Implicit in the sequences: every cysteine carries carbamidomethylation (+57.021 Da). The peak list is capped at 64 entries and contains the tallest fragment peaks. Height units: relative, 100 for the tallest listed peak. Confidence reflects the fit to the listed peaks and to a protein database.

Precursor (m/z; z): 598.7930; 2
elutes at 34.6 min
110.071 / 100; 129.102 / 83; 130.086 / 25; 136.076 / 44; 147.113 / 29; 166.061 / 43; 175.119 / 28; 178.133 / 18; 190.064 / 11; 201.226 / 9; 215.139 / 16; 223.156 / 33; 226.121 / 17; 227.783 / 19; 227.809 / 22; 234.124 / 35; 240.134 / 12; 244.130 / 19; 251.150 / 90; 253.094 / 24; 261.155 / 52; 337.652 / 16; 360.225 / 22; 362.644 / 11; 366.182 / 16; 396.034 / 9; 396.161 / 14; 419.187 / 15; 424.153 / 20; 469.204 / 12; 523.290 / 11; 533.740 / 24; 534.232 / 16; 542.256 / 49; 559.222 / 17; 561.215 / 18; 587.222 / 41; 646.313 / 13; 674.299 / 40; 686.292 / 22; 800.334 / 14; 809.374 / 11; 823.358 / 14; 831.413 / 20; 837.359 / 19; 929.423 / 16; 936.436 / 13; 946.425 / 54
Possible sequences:
1) LHDGNHYVNK (confidence 0.99)
Modified residues: none | Chemical formula: C52H77N17O16 | Calculated monoisotopic mass: 1195.5734 Da | Error: -1.6 ppm | Source protein: Eukaryotic translation initiation factor 2-alpha kinase 3 (Eif2ak3, Q9Z2B5) | Residues: 824-833
Matched peaks:
110.071 / 100 = immonium H; 129.102 / 83 = y1-H2O; 130.086 / 25 = y1-NH3; 136.076 / 44 = immonium Y; 147.113 / 29 = y1; 166.061 / 43 = ?; 175.119 / 28 = ?; 178.133 / 18 = ?; 190.064 / 11 = ?; 201.226 / 9 = ?; 215.139 / 16 = ?; 223.156 / 33 = a2; 226.121 / 17 = ?; 227.783 / 19 = ?; 227.809 / 22 = ?; 234.124 / 35 = ?; 240.134 / 12 = ?; 244.130 / 19 = y2-NH3; 251.150 / 90 = b2; 253.094 / 24 = int HD; 261.155 / 52 = y2; 337.652 / 16 = b6^2+; 360.225 / 22 = y3; 362.644 / 11 = ?; 366.182 / 16 = b3; 396.034 / 9 = ?; 396.161 / 14 = ?; 419.187 / 15 = b7^2+; 424.153 / 20 = ?; 469.204 / 12 = ?; 523.290 / 11 = y4; 533.740 / 24 = y9-NH3^2+; 534.232 / 16 = ?; 542.256 / 49 = y9^2+; 559.222 / 17 = ?; 561.215 / 18 = ?; 587.222 / 41 = ?; 646.313 / 13 = ?; 674.299 / 40 = b6; 686.292 / 22 = ?; 800.334 / 14 = ?; 809.374 / 11 = a7; 823.358 / 14 = ?; 831.413 / 20 = y7; 837.359 / 19 = b7; 929.423 / 16 = y8-NH3; 936.436 / 13 = b8; 946.425 / 54 = y8

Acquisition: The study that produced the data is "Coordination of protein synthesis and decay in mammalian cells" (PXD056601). Sample species: Mus musculus. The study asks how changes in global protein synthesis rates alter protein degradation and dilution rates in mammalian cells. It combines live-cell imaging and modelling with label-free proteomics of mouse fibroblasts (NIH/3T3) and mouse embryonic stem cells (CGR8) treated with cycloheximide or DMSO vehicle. Proteins were cut into peptides with trypsin. Acquired on Orbitrap Exploris 480 with HCD.